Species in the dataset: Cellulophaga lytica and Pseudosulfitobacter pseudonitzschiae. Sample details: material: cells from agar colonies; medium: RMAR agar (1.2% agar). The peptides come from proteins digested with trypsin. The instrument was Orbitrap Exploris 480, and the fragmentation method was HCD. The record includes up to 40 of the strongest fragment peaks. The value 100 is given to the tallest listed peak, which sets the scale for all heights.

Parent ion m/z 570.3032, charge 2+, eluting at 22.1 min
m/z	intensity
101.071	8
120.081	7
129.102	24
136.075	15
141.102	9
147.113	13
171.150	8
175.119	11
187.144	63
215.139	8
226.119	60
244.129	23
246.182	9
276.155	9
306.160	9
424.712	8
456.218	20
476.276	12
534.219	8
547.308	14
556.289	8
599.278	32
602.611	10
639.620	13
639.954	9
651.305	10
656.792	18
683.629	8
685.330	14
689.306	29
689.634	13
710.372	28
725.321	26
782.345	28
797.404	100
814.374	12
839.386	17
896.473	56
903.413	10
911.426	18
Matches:
- GSVVSYATEVK: near certain, 99%
Elemental formula: C50H82N12O18
Error: +4.2 ppm
From protein: CinA-like protein (Celly_0482, F0R9J5)
Organism: Cellulophaga lytica
Order taken from the database: G1-V3, T8-E9
Peaks accounted for: [(147.113, "y1"), (246.182, "y2"), (476.276, "y4"), (547.308, "y5"), (710.372, "y6"), (797.404, "y7"), (896.473, "y8"), (244.129, "b3"), (129.102, "y1-H2O"), (226.119, "b3-H2O"), (136.075, "Imm-Y")]